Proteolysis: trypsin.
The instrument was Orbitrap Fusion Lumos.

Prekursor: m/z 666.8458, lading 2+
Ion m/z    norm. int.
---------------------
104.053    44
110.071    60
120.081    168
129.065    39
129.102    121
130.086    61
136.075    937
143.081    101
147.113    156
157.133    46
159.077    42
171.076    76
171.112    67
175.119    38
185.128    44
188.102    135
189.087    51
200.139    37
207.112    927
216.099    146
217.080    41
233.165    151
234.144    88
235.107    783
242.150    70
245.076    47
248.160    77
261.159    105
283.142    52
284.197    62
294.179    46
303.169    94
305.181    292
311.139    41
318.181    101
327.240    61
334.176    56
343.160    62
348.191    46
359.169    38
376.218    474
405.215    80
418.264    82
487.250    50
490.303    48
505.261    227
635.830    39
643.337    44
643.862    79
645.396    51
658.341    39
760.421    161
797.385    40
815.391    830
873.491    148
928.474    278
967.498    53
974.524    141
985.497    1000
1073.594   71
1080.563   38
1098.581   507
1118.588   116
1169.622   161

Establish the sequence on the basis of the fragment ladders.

Neutral mass 1331.677 Da (precursor m/z 666.8458, 2+).

y ladder from the C-terminus, baseline water + proton = 19.018:
y1 147.113: +128.095 = K
y2 248.160: +101.047 = T
y3 305.181: +57.021 = G
y4 376.218: +71.037 = A
y5 505.261: +129.043 = E
y7 815.391: +310.130 = a gap (could be F + Y, in either order)
y8 928.474: +113.083 = L/I
y9 985.497: +57.023 = G
y10 1098.581: +113.084 = L/I
y11 1169.622: +71.041 = A
From the final y ion to the whole peptide (MH+): 163.06 = Y

Here is the b series, read from the N-terminus and starting from a proton (1.007):
b2 235.107: +234.100 = a gap (could be A + Y, or F + S, or H + P, in either order)
b3 348.191: +113.084 = L/I
b4 405.215: +57.024 = G

Combined: YALGL<310.130>EAGTK. These steps give only the mass of each gap. Mass does not tell L from I, so L stands for either.

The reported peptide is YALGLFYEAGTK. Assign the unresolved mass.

FY accounts for the 310.130 gap (calc. 310.132).
The peptide's calculated mass is 1331.676 Da.

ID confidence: firm, 99%
Peak identities:
147.113: y1
248.160: y2
305.181: y3
376.218: y4
505.261: y5
815.391: y7
928.474: y8
985.497: y9
1098.581: y10
1169.622: y11
235.107: b2
348.191: b3
405.215: b4
129.102: y1-H2O
130.086: y1-NH3
487.250: y5-H2O
797.385: y7-H2O
1080.563: y10-H2O
207.112: a2
129.065: int. AG
157.133: int. AL-CO
159.077: int. GT
171.112: int. LG
185.128: int. AL
233.165: int. LF-CO
242.150: int. ALG
261.159: int. LF
283.142: int. FY-CO
284.197: int. LGL
311.139: int. FY
318.181: int. GLF
120.081: F immonium
136.075: Y immonium